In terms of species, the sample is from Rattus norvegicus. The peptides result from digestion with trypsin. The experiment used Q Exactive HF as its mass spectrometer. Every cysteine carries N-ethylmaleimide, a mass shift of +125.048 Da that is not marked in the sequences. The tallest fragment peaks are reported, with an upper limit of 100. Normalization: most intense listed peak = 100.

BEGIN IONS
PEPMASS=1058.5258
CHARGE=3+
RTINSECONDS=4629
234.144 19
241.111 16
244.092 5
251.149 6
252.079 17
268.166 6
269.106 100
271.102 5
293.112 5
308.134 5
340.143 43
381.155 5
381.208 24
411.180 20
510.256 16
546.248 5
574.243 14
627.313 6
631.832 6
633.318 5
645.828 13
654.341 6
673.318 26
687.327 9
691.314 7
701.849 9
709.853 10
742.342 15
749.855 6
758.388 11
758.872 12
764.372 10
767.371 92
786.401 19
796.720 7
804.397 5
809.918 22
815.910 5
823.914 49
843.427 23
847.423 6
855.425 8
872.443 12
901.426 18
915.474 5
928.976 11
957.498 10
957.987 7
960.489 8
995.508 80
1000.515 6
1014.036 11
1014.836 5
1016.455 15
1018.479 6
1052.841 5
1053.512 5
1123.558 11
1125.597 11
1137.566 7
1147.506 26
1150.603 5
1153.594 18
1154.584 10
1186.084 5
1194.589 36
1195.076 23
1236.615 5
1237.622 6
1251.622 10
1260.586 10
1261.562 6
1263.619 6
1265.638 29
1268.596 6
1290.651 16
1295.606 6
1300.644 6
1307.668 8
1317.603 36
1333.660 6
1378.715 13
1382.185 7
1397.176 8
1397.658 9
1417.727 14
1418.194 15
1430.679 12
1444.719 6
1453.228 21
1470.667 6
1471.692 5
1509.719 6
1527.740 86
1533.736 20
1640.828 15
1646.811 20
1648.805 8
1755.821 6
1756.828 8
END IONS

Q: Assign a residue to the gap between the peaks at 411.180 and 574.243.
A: The residue mass of tyrosine (Y) is 163.063, which matches the gap of 163.063.

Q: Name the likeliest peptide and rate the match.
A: MHAAYIRPGGVHQDLPLGLMDDIYEFSK
Reliability: 0.99
Could also be: -

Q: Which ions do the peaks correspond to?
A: 234.144: y2; 381.208: y3; 510.256: y4; 673.318: y5; 786.401: y6; 901.426: y7; 1016.455: y8; 1147.506: y9; 1260.586: y10; 1317.603: y11; 1430.679: y12; 1527.740: y13; 764.372: y13(2+); 1640.828: y14; 1300.644: y23(2+); 1382.185: y24(2+); 1453.228: y26(2+); 1014.836: y27(3+); 269.106: b2; 340.143: b3; 411.180: b4; 574.243: b5; 687.327: b6; 843.427: b7; 1153.594: b11; 1290.651: b12; 645.828: b12(2+); 709.853: b13(2+); 1533.736: b14; 767.371: b14(2+); 1646.811: b15; 823.914: b15(2+); 872.443: b16(2+); 928.976: b17(2+); 957.498: b18(2+); 1014.036: b19(2+); 1194.589: b22(2+); 1397.176: b25(2+); 1509.719: y13-18; 1444.719: y26-17(2+); 241.111: a2; 546.248: a5; 1125.597: a11; 1052.841: precursor-17(3+); 244.092: int QD; 268.166: int PLG; 293.112: int YE; 627.313: int PLGLMD